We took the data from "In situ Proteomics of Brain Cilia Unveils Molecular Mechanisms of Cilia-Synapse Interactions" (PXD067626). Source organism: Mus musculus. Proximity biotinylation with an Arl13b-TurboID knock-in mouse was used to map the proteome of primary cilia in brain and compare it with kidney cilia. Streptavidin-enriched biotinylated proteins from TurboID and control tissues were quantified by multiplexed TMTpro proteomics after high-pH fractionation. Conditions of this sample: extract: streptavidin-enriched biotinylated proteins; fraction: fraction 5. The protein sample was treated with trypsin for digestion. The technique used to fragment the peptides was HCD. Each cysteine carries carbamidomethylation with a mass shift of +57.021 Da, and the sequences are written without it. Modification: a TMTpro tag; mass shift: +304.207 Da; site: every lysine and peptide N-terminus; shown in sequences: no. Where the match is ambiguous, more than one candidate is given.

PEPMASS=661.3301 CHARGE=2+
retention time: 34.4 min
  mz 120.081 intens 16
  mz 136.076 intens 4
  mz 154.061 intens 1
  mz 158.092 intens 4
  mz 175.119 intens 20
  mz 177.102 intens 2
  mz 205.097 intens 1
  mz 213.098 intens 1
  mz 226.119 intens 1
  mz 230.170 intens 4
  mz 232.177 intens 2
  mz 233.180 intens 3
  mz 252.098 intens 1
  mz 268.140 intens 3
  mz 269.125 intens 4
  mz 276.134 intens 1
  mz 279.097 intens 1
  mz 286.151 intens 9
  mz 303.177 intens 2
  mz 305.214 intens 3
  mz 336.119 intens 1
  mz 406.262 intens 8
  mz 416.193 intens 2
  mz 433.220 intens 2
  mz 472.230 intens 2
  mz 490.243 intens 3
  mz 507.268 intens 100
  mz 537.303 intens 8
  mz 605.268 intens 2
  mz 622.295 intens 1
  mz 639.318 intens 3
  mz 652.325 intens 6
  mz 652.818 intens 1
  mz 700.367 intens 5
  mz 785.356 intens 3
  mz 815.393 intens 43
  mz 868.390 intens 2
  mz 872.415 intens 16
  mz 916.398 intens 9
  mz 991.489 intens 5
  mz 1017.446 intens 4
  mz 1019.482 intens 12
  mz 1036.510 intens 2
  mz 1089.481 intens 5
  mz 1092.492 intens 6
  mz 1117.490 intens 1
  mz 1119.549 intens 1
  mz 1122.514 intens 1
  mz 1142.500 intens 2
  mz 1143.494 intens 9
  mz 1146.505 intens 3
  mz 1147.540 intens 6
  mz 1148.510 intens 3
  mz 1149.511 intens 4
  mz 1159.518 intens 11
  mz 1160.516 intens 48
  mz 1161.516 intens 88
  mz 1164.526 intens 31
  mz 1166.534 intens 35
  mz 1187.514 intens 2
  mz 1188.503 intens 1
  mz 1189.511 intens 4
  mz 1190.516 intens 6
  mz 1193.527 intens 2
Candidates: {"TMYDGFQR": "99%"}
Modifications: only the fixed ones
Calculated mass: 1320.6457 Da
Error: -0.0 ppm
Share of listed intensity explained: 50%
Cleavages seen: 7 of 7
Order not shown by the fragments: none
Peak annotations:
  mz 120.081 intens 16 = imm F
  mz 136.076 intens 4 = imm Y
  mz 154.061 intens 1 = unknown
  mz 158.092 intens 4 = y1-NH3
  mz 175.119 intens 20 = y1
  mz 177.102 intens 2 = int(GF-CO)
  mz 205.097 intens 1 = int(GF)
  mz 213.098 intens 1 = unknown
  mz 226.119 intens 1 = unknown
  mz 230.170 intens 4 = unknown
  mz 232.177 intens 2 = unknown
  mz 233.180 intens 3 = unknown
  mz 252.098 intens 1 = unknown
  mz 268.140 intens 3 = unknown
  mz 269.125 intens 4 = unknown
  mz 276.134 intens 1 = int(FQ)
  mz 279.097 intens 1 = int(YD)
  mz 286.151 intens 9 = y2-NH3
  mz 303.177 intens 2 = y2
  mz 305.214 intens 3 = cleaved tag
  mz 336.119 intens 1 = int(YDG)
  mz 406.262 intens 8 = b1
  mz 416.193 intens 2 = unknown
  mz 433.220 intens 2 = y3-NH3
  mz 472.230 intens 2 = unknown
  mz 490.243 intens 3 = y4-NH3
  mz 507.268 intens 100 = y4
  mz 537.303 intens 8 = b2
  mz 605.268 intens 2 = y5-NH3
  mz 622.295 intens 1 = y5
  mz 639.318 intens 3 = unknown
  mz 652.325 intens 6 = parent-H2O²⁺
  mz 652.818 intens 1 = parent-NH3²⁺
  mz 700.367 intens 5 = b3
  mz 785.356 intens 3 = y6
  mz 815.393 intens 43 = b4
  mz 868.390 intens 2 = unknown
  mz 872.415 intens 16 = b5
  mz 916.398 intens 9 = y7
  mz 991.489 intens 5 = a6
  mz 1017.446 intens 4 = unknown
  mz 1019.482 intens 12 = b6
  mz 1036.510 intens 2 = unknown
  mz 1089.481 intens 5 = unknown
  mz 1092.492 intens 6 = unknown
  mz 1117.490 intens 1 = unknown
  mz 1119.549 intens 1 = a7
  mz 1122.514 intens 1 = unknown
  mz 1142.500 intens 2 = unknown
  mz 1143.494 intens 9 = unknown
  mz 1146.505 intens 3 = unknown
  mz 1147.540 intens 6 = b7
  mz 1148.510 intens 3 = unknown
  mz 1149.511 intens 4 = unknown
  mz 1159.518 intens 11 = unknown
  mz 1160.516 intens 48 = unknown
  mz 1161.516 intens 88 = unknown
  mz 1164.526 intens 31 = unknown
  mz 1166.534 intens 35 = unknown
  mz 1187.514 intens 2 = unknown
  mz 1188.503 intens 1 = unknown
  mz 1189.511 intens 4 = unknown
  mz 1190.516 intens 6 = unknown
  mz 1193.527 intens 2 = unknown